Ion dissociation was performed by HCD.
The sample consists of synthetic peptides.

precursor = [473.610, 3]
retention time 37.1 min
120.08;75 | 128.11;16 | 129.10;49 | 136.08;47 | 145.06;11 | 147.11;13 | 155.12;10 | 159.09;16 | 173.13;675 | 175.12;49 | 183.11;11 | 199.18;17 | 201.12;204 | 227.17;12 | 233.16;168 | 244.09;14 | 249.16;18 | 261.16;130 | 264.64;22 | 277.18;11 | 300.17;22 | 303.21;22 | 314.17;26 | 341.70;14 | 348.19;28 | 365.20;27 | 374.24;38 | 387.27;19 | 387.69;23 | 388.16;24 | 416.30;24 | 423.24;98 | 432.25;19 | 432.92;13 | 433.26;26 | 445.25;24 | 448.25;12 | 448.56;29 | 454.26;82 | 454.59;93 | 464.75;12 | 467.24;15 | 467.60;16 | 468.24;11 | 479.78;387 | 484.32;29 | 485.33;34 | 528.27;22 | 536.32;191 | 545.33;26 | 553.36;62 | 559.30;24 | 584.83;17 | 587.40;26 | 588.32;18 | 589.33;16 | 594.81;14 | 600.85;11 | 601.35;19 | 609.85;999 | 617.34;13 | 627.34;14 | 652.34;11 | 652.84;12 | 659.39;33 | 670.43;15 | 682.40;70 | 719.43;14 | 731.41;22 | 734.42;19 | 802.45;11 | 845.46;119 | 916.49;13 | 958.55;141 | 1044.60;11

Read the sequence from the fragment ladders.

The precursor at m/z 473.610, charge 3+, has a neutral mass of 1417.808 Da.

Here is the y series, read from the C-terminus and starting from water plus a proton (19.018):
y1 175.12: +156.10 = R
y2 303.21: +128.09 = K
y3 416.30: +113.09 = L/I
y4 553.36: +137.06 = H
y5 682.40: +129.04 = E
y6 845.46: +163.06 = Y
y7 958.55: +113.09 = L/I
Remainder from the last y ion to MH+: 460.27 = a gap that this step does not resolve

From the N-terminus, the b series, with one proton (1.007) as its origin:
b2 201.12: +200.11 = maybe L/I + S, or T + V; order not shown
b3 348.19: +147.07 = F

Given the precursor mass, the b ion at 348.19 and the y ion at 958.55 break bonds that are 113.08 apart: L/I

The steps fix (200.11 Da)FLLYEHLKR, where a mass stands for residues that they leave open. I and L are not distinguished.

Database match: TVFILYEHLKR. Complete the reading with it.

TV accounts for the 200.11 gap (calc. 200.116).
The whole peptide comes to 1417.808 Da, against 1417.808 measured.

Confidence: 99%
Annotated peaks: {"Imm-F": 120.08, "Imm-Y": 136.08, "a2": 173.13, "y1": 175.12, "b2-H2O": 183.11, "int(IL-CO)": 199.18, "b2": 201.12, "int(IL)": 227.17, "int(FI-CO)": 233.16, "int(FI)": 261.16, "y4++": 277.18, "y2": 303.21, "y5++": 341.70, "b3": 348.19, "int(FIL)": 374.24, "y3": 416.30, "y6++": 423.24, "precursor-H2O+++": 467.60, "y7++": 479.78, "y8++": 536.32, "y4": 553.36, "y9-H2O++": 600.85, "y9-NH3++": 601.35, "y9++": 609.85, "y10++": 659.39, "y5": 682.40, "y6": 845.46, "y7": 958.55}